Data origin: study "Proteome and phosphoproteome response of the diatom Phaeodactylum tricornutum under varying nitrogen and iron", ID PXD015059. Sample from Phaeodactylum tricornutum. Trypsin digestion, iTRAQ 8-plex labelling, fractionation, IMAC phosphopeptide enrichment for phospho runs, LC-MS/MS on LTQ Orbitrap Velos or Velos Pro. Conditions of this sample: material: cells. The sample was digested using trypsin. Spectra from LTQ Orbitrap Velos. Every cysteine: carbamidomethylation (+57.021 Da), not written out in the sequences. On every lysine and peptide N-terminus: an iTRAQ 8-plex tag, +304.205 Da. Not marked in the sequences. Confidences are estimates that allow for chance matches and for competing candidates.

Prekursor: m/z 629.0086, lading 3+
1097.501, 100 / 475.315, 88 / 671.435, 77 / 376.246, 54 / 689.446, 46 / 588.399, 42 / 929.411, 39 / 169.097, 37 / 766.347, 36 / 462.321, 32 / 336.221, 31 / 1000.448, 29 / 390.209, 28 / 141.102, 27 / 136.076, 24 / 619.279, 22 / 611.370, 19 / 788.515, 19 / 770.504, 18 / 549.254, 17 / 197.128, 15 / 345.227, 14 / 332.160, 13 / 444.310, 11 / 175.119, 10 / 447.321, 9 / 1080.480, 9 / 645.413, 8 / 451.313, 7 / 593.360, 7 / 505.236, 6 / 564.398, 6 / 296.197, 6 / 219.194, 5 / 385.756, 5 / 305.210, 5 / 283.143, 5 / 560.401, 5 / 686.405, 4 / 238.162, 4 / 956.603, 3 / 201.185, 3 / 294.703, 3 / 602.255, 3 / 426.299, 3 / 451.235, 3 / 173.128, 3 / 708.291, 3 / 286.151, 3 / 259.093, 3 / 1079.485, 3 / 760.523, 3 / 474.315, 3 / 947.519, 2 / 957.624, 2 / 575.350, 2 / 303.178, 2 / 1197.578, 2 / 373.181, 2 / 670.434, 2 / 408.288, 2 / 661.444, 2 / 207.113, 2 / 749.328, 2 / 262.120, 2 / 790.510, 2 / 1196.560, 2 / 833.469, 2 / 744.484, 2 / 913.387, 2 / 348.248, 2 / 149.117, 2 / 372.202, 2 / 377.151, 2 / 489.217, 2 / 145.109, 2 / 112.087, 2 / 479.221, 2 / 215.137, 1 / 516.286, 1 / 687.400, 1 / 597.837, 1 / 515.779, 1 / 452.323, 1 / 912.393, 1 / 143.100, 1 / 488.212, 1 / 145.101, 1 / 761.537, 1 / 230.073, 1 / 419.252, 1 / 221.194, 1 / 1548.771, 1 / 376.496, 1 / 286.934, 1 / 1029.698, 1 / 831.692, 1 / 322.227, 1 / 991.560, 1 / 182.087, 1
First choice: AVITVPAYFNDSQR [0.99]
Calculated mass: 1884.0048 Da; Precursor mass error: -0.4 ppm; Backbone bonds with an ion: 13 of 13; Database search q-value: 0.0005; Neutral mass: 1884.004 Da; Stretches of unproven order: none
Identified fragments:
R-NH3 immonium	112.087
Y immonium	136.076
int. PA-CO	141.102
int. PA	169.097
y1+	175.119
int. VP	197.128
int. IT	215.137
int. FN	262.120
y2-NH3+	286.151
y2+	303.178
tag ion	305.210
int. PAY	332.160
y3-H2O+	372.202
y3-NH3+	373.181
b1+	376.246
y3+	390.209
a2+	447.321
b2+	475.315
y4-NH3+	488.212
y4+	505.236
y9++	549.254
a3+	560.401
b3+	588.399
y5-NH3+	602.255
y5+	619.279
b4-H2O+	671.435
b4+	689.446
y6-NH3+	749.328
a5+	760.523
y6+	766.347
b5-H2O+	770.504
b5+	788.515
y7+	929.411
b7+	956.603
y8+	1000.448
y9-H2O+	1079.485
y9-NH3+	1080.480
y9+	1097.501
y10+	1196.560